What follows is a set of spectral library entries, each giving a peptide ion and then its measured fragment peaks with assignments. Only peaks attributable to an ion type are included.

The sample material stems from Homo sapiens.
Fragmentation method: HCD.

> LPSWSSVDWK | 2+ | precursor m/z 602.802
129.102 (11) <y1-H2O>
130.086 (9) <y1-NH3>
147.112 (14) <y1>
157.097 (10) <int. PS-CO>
159.092 (22) <imm W>
183.149 (18) <a2>
185.092 (24) <int. PS>
211.144 (11) <b2>
333.191 (100) <y2>
546.262 (18) <y9 2+>
634.316 (17) <y5>
721.347 (67) <y6>
907.430 (26) <y7>
994.458 (89) <y8>
Confidence: near certain